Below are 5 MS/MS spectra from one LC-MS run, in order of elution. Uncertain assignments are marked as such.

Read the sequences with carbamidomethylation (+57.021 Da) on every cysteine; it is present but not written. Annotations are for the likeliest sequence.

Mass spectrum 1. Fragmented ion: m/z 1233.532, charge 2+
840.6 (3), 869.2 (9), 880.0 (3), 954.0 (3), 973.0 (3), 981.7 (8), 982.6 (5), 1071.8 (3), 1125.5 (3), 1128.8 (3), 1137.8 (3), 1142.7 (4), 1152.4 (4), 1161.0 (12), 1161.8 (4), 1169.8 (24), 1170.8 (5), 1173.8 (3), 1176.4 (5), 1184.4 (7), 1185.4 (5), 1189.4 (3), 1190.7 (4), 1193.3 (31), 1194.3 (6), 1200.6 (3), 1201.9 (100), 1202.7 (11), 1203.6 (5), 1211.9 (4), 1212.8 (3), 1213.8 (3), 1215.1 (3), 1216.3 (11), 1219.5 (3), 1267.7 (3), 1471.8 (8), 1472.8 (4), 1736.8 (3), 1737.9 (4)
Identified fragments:
* 1152.4 = y9
* 1471.8 = y11 +YR
* 981.7 = y15 2+
* 1472.8 = y11 13C
Assignment: NM[+15.9949]QDM[+15.9949]VEDYRNKYEDEINK
Estimated probability: 90%
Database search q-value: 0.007
Protein match: Keratin, type II cytoskeletal 1 (KRT1, P04264)
Stretches of unproven order: N1-D4, M5-D8, Y9-R10, N11-K19

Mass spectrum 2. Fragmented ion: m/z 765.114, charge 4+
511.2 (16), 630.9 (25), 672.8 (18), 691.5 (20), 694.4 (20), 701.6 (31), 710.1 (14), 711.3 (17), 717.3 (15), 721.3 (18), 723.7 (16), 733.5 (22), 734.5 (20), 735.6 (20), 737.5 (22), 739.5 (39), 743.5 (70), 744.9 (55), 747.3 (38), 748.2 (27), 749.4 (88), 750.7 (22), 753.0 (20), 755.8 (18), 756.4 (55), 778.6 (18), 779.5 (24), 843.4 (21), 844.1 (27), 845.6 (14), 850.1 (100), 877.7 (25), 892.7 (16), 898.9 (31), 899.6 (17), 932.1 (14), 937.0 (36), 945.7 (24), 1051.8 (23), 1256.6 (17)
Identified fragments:
* 743.5 = y12 2+
* 843.4 = y14 2+ +EA
* 945.7 = y16 2+ +GF
* 630.9 = y16 3+
* 1051.8 = y18 2+ +PD
* 701.6 = y18 3+
* 739.5 = y19 3+ +N
* 850.1 = y22 3+ +PSM[+15.9949]
* 898.9 = y23 3+ +M[+15.9949]
* 511.2 = b4
Assignment: IHIM[+15.9949]PSM[+15.9949]NPDGFEAVKKPDCYYSIGR
Estimated probability: 90%
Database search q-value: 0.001
Protein match: Carboxypeptidase M (CPM, P14384)
Stretches of unproven order: I1-I3, P5-M7, P9-D10, G11-F12, E13-A14, V15-R26

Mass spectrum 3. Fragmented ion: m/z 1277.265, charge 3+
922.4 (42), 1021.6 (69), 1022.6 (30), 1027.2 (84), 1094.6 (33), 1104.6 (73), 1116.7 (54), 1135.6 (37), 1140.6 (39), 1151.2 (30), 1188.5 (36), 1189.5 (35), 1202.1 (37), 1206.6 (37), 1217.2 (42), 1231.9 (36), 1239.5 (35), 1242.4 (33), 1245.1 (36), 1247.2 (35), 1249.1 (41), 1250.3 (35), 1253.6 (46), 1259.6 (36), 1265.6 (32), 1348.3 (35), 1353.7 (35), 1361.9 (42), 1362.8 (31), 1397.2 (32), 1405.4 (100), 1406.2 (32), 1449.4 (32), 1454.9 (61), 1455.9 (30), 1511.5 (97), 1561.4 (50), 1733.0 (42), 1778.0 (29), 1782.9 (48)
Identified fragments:
* 1135.6 = y12
* 1206.6 = y13 +A
* 1027.2 = y20 2+
* 1361.9 = y26 2+
* 1405.4 = y27 2+ +S
* 1454.9 = y28 2+ +V
* 1511.5 = y29 2+ +L
* 1733.0 = y33 2+
* 1231.9 = y35 3+ +EV
* 922.4 = b8
* 1021.6 = b9 +V
* 1778.0 = b16
* 1348.3 = b24 2+
* 1022.6 = b9 13C
Assignment: HEVTGWVLVSPLSKEDAGEYECHASNSQGQASASAK
Estimated probability: 90%
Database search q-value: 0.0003
Protein match: Insulin-like growth factor-binding protein 7 (IGFBP7, Q16270)
Stretches of unproven order: E2-V3, T4-V7, P11-D16, A17-H23, S25-K36

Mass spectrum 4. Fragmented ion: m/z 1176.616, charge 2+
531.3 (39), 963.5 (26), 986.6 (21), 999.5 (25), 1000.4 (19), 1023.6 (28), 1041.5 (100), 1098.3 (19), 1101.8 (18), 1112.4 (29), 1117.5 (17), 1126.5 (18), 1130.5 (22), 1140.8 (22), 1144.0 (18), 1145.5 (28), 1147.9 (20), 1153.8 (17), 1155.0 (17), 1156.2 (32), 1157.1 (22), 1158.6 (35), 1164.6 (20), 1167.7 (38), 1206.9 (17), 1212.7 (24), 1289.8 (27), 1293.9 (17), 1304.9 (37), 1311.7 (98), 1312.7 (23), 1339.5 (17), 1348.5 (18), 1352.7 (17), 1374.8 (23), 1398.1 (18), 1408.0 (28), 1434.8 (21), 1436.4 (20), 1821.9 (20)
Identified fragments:
* 531.3 = y4
* 986.6 = y9
* 1212.7 = y11 +PE
* 1311.7 = y12 +V
* 1112.4 = y20 2+
* 1041.5 = b9
* 1821.9 = b17
* 1023.6 = b9-H2O
* 1167.7 = parent-H2O 2+
* 1312.7 = y12 13C
Assignment: ERLIEEGVDVPEGLAVDWIGR
Estimated probability: 90%
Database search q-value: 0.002
Protein match: Pro-epidermal growth factor (EGF, P01133)
Stretches of unproven order: R2-D9, P11-E12, G13-D17, W18-R21

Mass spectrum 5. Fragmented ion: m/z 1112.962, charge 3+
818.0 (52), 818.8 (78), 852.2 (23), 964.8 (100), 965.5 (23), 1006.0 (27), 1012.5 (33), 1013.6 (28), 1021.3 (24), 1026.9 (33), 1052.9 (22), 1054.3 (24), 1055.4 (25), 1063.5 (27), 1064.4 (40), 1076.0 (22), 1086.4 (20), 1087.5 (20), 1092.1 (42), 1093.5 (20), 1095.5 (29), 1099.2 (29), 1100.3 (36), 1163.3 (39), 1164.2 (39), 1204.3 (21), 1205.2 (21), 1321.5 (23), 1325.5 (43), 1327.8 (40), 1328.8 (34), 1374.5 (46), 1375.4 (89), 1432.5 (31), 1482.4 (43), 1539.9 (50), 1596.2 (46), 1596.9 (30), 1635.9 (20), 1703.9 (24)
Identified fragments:
* 1327.8 = y13
* 818.0 = y16 2+ +PPL
* 1021.3 = y20 2+
* 852.2 = b15 2+
* 1006.0 = b18 2+ +PPL
* 1054.3 = b19 2+ +P
* 1055.4 = b9 or b30 3+
* 1328.8 = y13 13C
Assignment: LKELTLEDLKITGTM[+15.9949]PPLPLEATGLALSSLR
Estimated probability: 60%

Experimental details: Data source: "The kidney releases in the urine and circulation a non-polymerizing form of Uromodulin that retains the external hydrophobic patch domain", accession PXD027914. Material from Homo sapiens was analysed. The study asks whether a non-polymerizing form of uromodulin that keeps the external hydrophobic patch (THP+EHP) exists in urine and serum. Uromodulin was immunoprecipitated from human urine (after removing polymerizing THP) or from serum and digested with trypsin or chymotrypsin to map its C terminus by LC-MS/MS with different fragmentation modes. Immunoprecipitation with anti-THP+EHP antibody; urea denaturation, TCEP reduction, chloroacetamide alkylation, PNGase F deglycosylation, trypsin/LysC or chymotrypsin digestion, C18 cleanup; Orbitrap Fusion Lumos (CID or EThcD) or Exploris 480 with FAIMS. Sample conditions: method: Orbitrap Fusion Lumos, trypsin digest, CID. Peptides were produced with trypsin as the protease. Tandem mass spectra were obtained by CID. Fragment tolerance: 0.5 m/z.